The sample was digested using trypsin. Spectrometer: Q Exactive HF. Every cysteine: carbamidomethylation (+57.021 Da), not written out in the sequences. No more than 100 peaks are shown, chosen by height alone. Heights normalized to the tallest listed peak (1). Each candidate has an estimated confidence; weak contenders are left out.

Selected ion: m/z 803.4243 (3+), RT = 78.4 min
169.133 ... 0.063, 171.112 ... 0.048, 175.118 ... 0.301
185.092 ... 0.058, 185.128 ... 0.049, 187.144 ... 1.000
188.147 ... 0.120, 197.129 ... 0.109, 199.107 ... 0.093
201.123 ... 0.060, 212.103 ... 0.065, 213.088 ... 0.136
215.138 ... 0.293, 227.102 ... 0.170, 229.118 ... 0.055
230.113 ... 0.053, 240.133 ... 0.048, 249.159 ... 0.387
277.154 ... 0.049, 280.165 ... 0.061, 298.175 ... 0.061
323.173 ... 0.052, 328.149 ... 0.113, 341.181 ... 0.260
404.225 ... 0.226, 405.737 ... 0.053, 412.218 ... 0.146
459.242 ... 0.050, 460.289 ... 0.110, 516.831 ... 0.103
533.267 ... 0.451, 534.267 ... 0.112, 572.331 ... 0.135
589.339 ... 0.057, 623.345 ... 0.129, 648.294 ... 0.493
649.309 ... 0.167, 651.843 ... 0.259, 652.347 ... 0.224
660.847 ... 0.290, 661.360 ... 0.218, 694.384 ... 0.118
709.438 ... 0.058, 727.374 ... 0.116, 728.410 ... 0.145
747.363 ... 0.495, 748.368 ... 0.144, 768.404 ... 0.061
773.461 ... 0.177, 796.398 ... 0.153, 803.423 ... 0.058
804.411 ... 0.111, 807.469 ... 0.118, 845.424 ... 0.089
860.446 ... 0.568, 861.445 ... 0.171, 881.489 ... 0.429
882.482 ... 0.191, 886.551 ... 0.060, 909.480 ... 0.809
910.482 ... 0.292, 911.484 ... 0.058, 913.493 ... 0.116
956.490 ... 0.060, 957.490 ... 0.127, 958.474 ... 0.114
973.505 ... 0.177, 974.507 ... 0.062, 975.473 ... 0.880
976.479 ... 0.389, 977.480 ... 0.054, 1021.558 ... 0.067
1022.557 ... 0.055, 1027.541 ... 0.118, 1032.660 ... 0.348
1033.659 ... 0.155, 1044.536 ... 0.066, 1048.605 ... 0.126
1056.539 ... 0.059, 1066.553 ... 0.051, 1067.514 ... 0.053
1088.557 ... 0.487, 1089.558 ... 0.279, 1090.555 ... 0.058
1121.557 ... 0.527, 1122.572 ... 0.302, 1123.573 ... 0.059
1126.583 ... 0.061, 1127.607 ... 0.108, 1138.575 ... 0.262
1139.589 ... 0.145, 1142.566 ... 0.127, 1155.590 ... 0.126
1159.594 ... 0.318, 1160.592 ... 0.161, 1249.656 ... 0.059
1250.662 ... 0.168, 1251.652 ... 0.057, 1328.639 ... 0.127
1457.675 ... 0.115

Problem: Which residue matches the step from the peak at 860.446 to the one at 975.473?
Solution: Between the peaks lies a gap of 115.027, matching aspartate (D), for which the residue mass is 115.027.

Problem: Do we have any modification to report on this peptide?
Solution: No, none to report.

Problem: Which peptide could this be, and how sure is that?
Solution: YITDRFLPDKAIDLVDEAASR
Confidence: 99%
Lower-ranked matches: none

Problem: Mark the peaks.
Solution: y1 (175.12), y4 (404.23), y5 (533.27), y6 (648.29), y7 (747.36), y8 (860.45), y9 (975.47), y10 (1088.56), y11 (1159.59), y19++ (1066.55), b2 (277.15), b6 (796.40), b7 (909.48), b9 (1121.56), b10 (1249.66), b11++ (660.85), y11-NH3 (1142.57), b11-H2O++ (651.84), a2 (249.16), a6 (768.40), a7 (881.49), prec+++ (803.42), internal PD-CO (185.09), internal AI (185.13), internal IT-CO (187.14), internal IT-H2O (197.13), internal ID-CO (201.12), internal AAS-H2O (212.10), internal PD (213.09), internal IT (215.14), internal ID (229.12), internal AAS (230.11), internal PDK (341.18), internal PDKA (412.22), internal IT-CO isotope (188.15), y5 isotope (534.27), b11-H2O++ isotope (652.35), y7 isotope (748.37), y8 isotope (861.45), b7 isotope (910.48), b7 2nd isotope (911.48), y9 isotope (976.48), y9 2nd isotope (977.48), y10 isotope (1089.56), y10 2nd isotope (1090.56), y11 isotope (1160.59)